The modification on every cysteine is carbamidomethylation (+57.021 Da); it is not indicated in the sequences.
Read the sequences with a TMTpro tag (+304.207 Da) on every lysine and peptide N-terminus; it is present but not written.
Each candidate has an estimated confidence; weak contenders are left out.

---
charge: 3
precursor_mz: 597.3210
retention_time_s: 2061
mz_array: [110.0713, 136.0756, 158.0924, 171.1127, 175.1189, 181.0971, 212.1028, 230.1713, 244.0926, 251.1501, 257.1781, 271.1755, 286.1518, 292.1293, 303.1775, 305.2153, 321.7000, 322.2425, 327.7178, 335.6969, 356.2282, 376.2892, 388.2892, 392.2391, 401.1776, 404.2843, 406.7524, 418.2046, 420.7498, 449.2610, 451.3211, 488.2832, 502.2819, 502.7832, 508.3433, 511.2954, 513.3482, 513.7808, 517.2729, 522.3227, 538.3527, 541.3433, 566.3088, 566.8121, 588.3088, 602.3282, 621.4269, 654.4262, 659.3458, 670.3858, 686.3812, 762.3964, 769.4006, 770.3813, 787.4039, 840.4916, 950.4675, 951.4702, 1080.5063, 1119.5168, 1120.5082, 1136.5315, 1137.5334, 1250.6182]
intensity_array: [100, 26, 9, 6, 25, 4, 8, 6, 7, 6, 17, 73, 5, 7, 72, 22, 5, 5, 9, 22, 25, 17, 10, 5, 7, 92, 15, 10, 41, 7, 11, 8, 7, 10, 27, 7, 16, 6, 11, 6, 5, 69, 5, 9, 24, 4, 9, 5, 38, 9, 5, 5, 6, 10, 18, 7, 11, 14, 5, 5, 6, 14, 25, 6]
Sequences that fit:
  VHLGEYQAAVDGAR: 99%
Mods: only the fixed ones | Formula: C72[13C]7H125N21[15N]2O24 | Matched intensity: 74% | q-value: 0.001 | Protein's organism: Homo sapiens | Precursor neutral mass: 1788.941 Da | Specificity: one end was not made by the enzyme | Order not fixed by the main ion series: G12-A13
Peak assignments:
- 110.0713: immonium H
- 404.2843: b1
- 271.1755: b2++
- 303.1775: y3
- 541.3433: b2
- 420.7498: b5++
- 659.3458: y7
- 136.0756: immonium Y
- 175.1189: y1
- 356.2282: b4++
- 588.3088: y6
- 305.2153: tag ion
- 787.4039: y8
- 376.2892: a1
- 513.3482: a2
- 1136.5315: y11
- 950.4675: y9
- 517.2729: y5
- 770.3813: y8-NH3
- 418.2046: y4
- 158.0924: y1-NH3
- 327.7178: b3++
- 244.0926: int(DGA)
- 502.2819: b6++
- 292.1293: int(YQ)
- 401.1776: y4-NH3
- 840.4916: b5
- 251.1501: int(HL)
- 171.1127: int(LG)
- 769.4006: y8-H2O
- 286.1518: y3-NH3
- 654.4262: b3
- 566.3088: b7++
- 1119.5168: y11-NH3

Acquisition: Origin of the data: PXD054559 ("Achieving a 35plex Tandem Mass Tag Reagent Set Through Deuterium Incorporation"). The sample comes from Homo sapiens. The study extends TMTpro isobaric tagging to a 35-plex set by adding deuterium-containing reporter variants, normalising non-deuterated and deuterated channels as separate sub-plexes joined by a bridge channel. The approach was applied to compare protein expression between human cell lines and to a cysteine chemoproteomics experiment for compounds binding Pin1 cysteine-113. Sample conditions: material: cells. Protein cleavage by trypsin. Fragmentation technique: HCD.